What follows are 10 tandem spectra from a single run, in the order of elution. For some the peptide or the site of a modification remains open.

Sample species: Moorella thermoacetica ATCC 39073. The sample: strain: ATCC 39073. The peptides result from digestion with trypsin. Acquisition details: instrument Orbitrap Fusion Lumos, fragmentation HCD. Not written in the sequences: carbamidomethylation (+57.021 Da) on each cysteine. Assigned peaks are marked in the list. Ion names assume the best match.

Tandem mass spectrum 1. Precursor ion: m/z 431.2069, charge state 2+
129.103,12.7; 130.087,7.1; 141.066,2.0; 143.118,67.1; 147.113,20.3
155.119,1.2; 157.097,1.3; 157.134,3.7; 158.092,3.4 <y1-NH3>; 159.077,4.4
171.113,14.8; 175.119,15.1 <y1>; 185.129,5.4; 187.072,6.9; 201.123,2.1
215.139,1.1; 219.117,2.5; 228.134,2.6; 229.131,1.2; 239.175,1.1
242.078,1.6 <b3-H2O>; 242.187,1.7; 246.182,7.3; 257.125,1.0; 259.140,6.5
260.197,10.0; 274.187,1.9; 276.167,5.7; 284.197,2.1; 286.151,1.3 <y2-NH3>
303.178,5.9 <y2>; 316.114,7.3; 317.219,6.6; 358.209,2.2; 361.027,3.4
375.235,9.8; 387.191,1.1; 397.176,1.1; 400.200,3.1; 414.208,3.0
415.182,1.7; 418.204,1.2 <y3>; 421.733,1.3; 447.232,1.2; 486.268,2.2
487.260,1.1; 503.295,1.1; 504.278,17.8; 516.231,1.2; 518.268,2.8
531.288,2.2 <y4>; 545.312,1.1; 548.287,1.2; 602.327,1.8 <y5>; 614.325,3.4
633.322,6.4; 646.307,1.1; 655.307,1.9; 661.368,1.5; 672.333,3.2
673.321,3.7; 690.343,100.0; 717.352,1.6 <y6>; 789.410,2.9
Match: GSDALDQR
Match probability: 0.90

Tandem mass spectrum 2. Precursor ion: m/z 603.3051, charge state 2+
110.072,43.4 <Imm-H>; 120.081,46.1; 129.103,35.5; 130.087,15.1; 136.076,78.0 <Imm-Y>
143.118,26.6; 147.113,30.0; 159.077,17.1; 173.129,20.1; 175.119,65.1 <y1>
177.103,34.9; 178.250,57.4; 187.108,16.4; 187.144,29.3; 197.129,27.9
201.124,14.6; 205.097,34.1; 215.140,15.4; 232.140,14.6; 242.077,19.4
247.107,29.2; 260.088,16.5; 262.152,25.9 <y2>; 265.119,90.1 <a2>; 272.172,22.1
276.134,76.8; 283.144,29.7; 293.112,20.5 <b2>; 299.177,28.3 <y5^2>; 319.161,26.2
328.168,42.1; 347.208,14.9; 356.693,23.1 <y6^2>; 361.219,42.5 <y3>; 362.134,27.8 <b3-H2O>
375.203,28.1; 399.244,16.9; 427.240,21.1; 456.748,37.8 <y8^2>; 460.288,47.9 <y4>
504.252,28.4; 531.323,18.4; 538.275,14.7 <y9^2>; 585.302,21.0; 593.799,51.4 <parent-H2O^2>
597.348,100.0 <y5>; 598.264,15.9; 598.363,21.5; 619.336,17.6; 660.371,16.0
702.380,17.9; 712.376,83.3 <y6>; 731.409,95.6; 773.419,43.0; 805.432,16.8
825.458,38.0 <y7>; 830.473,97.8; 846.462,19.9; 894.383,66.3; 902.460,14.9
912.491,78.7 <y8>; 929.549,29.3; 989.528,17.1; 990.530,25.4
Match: EYSLDHVVSR picked at isotope +1
Match probability: 0.99

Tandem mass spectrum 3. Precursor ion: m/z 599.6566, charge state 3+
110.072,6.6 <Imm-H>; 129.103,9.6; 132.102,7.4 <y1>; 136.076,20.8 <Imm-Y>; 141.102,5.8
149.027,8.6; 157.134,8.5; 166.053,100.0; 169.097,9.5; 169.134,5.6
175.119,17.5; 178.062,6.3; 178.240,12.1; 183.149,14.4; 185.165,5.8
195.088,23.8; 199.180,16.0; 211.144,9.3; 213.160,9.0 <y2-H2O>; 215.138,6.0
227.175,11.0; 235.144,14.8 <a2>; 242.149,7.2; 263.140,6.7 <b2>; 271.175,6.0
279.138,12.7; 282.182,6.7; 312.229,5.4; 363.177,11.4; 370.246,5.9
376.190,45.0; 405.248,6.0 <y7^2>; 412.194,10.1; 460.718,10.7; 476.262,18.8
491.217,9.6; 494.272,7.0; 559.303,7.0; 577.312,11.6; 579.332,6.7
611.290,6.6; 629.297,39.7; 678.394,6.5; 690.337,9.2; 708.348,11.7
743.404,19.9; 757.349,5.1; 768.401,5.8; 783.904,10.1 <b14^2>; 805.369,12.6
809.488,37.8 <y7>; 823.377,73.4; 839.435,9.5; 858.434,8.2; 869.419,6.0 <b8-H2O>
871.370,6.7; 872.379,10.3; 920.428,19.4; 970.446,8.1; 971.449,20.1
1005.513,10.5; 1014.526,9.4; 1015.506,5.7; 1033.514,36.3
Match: VYLDHSATTPVRPEVL
Match probability: 0.60

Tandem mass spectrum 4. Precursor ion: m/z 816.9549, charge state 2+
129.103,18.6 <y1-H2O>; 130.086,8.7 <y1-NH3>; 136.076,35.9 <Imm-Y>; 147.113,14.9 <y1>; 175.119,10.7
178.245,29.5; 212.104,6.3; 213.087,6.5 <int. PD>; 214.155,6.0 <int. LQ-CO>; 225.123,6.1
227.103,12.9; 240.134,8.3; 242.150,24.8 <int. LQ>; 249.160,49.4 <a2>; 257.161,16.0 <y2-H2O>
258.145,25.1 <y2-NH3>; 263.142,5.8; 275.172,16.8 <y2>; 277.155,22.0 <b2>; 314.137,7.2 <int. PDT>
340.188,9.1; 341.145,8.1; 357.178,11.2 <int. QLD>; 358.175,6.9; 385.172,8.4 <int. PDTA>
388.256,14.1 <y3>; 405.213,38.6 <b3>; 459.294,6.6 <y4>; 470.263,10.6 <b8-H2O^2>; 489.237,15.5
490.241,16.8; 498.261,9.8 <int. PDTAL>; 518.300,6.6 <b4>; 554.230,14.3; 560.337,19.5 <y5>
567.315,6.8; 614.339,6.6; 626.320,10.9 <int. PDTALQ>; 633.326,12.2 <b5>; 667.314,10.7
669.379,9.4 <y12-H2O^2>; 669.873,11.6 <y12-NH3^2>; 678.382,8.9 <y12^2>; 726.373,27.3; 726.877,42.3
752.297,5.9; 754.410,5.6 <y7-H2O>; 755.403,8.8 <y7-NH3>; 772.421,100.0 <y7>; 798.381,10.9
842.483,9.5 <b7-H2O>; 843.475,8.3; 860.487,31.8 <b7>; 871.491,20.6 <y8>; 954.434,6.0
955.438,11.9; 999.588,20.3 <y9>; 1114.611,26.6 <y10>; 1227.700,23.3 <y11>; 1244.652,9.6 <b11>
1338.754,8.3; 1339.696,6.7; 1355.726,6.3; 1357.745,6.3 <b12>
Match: YLQLDKVPDTALQK picked at isotope +1
Match probability: 0.99

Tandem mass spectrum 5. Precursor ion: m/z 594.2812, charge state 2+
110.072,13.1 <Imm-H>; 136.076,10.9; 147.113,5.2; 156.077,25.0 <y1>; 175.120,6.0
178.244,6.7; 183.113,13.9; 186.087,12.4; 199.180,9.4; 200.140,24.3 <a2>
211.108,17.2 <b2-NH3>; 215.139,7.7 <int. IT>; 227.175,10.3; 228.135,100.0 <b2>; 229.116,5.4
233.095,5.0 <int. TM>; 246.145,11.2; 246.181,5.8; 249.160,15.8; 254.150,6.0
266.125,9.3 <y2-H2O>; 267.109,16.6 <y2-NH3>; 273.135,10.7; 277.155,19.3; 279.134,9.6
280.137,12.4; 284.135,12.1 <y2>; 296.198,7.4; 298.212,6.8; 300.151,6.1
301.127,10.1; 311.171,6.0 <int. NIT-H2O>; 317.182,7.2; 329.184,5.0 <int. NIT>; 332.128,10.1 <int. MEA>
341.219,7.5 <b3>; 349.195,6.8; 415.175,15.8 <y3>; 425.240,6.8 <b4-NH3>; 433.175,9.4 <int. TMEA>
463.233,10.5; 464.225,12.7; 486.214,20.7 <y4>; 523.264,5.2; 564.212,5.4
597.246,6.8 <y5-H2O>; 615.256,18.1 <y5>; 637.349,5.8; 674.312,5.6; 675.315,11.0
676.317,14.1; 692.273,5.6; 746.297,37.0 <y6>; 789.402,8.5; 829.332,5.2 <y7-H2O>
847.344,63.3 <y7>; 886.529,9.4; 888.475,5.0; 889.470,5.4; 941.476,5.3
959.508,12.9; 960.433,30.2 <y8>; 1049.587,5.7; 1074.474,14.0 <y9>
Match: INITMEAMQH
Match probability: 0.99

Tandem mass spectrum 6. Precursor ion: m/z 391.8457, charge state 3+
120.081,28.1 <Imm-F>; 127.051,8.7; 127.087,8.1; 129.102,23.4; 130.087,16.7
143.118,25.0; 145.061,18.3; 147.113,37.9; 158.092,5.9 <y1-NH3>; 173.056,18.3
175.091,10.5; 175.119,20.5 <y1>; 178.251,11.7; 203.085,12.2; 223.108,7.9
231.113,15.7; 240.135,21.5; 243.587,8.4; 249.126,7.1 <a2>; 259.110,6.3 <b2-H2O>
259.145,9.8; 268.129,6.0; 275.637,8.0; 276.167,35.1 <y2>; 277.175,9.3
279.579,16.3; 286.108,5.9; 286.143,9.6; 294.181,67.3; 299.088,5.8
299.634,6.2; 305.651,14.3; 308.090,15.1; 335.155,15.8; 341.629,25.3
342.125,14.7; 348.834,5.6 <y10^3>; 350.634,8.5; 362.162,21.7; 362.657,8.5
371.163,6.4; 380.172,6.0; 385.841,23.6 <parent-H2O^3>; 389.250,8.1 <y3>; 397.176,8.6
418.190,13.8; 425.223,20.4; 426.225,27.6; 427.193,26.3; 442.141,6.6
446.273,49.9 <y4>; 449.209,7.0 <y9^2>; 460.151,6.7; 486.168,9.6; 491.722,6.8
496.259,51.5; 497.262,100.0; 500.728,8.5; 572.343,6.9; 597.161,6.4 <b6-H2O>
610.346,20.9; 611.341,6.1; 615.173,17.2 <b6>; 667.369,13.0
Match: EFGADGIGLTR and a calcium ion in place of two protons (+37.947 Da), position not fixed by the fragments
Match probability: 0.90

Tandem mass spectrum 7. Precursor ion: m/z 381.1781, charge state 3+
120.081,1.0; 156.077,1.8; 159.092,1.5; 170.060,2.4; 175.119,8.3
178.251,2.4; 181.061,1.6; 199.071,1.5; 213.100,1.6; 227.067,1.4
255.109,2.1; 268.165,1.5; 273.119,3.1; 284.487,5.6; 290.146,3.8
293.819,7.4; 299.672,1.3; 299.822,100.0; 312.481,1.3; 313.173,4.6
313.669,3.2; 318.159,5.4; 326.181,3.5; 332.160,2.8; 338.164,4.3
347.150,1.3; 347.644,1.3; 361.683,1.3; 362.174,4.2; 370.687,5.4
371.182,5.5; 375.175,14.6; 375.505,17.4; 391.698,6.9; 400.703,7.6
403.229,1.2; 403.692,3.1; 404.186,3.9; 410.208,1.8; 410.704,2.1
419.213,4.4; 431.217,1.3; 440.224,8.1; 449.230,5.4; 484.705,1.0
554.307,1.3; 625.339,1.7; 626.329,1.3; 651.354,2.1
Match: unassigned

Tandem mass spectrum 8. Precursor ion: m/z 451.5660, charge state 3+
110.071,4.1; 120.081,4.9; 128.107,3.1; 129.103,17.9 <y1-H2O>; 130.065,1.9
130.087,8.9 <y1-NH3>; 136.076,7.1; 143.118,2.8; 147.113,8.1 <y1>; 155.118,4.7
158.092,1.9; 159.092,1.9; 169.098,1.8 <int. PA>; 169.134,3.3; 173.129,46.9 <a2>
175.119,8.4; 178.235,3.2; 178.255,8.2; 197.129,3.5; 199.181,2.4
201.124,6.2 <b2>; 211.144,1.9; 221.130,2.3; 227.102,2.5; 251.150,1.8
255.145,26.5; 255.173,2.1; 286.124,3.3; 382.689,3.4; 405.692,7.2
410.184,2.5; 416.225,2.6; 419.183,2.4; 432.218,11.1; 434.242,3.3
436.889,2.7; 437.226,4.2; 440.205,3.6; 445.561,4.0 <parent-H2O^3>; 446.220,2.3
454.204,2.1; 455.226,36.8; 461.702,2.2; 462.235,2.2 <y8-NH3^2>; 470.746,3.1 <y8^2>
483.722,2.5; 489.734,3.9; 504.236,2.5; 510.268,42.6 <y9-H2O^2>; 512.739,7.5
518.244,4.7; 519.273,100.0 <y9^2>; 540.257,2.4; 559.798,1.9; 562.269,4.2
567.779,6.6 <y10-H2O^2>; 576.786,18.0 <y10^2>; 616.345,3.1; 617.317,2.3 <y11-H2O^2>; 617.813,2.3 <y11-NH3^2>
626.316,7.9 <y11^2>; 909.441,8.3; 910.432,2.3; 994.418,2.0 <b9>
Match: TVDPAVLEMLVK with a calcium ion in place of two protons (+37.947 Da); the site is not settled
Match probability: 0.90

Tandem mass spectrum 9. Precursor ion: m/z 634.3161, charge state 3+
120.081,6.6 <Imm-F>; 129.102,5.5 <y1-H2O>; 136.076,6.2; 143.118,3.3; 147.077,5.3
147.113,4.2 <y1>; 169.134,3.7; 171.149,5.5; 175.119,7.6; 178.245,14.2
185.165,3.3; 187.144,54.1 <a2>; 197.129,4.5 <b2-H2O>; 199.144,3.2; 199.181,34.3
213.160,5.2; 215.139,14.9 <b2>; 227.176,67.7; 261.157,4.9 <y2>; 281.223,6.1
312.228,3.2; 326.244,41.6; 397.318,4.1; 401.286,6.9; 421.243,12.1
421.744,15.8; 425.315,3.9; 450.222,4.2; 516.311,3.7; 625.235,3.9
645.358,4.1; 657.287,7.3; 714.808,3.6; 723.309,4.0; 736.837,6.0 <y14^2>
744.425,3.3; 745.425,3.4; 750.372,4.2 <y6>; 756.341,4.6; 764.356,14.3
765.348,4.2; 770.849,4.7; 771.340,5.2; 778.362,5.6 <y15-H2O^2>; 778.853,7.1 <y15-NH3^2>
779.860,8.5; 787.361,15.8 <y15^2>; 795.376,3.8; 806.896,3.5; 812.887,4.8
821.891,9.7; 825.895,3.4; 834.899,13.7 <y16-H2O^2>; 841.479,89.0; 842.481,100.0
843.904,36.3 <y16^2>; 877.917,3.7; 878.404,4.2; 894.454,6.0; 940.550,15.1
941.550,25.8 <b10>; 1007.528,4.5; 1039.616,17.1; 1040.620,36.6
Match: TIITALGTGIGDDFNINK and a calcium ion in place of two protons (+37.947 Da), position not fixed by the fragments
Match probability: 0.40

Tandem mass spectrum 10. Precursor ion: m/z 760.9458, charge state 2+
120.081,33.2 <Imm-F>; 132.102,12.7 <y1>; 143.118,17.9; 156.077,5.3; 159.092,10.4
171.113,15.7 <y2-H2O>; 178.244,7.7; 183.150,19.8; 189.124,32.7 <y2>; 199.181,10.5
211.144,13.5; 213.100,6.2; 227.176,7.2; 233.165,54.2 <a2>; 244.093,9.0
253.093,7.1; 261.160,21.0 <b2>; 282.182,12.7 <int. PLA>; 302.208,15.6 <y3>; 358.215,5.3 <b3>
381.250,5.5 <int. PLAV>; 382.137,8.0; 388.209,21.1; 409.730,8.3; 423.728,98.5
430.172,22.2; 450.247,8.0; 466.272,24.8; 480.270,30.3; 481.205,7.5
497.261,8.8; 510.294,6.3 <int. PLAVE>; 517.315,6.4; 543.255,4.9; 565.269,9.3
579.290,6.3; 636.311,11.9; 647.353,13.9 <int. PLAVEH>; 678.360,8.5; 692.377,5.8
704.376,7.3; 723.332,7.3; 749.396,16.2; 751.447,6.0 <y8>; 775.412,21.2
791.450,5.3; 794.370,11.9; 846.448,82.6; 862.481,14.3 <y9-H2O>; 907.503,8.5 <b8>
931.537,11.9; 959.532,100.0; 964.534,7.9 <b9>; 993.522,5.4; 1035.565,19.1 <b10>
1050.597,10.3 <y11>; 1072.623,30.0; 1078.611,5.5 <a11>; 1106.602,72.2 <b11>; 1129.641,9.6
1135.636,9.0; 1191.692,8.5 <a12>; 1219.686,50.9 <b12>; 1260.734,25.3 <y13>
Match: LFPLAVEHGAALIGL
Match probability: 0.99